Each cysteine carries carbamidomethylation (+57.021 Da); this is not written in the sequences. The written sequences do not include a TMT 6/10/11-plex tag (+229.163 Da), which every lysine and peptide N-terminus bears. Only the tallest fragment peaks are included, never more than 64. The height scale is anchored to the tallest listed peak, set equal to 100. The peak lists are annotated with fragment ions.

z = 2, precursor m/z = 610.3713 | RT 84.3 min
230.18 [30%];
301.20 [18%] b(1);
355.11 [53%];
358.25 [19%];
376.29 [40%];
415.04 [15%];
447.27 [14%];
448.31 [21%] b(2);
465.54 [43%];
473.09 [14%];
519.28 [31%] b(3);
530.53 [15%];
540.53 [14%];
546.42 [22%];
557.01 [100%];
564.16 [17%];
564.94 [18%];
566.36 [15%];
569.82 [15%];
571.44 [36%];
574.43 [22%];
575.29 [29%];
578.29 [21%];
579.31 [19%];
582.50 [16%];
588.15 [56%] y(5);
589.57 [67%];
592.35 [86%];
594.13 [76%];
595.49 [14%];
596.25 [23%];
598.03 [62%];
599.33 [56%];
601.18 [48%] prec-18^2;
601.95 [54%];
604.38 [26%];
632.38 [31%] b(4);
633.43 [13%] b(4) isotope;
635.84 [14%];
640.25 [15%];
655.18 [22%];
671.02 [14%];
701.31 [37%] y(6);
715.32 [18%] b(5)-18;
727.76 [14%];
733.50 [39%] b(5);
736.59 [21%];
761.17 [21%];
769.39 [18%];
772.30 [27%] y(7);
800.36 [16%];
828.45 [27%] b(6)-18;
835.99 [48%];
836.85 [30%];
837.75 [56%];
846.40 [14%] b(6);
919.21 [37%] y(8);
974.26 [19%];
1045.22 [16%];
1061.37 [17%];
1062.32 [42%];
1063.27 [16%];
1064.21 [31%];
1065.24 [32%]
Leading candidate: AFALTLQAR
Chance of being right: 99%
Could also be: none found
Mods: only the fixed ones
Elemental formula: C53[13C]4H95N14[15N]O14
Theoretical neutral mass: 1218.7287 Da
Intensity explained: 22%
From protein: Protocadherin gamma-B6 (PCDHGB6, Q9Y5F9)
Residues: 527-535
Neutral mass: 1218.728 Da
Residues whose order the peaks leave open: Q7-R9

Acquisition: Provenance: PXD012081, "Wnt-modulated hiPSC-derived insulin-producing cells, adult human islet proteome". The sample was prepared from Homo sapiens. The sample: run type: fraction series; material: hiPSC-derived pancreatic endocrine cells and adult pancreatic islets (mixed in TMT pool); extract: basic pH reversed-phase peptide fraction. Proteolysis: trypsin. Peptides were fragmented with CID and the spectra were recorded on Orbitrap Fusion. Fragment masses are of low resolution, good to about 0.5 m/z.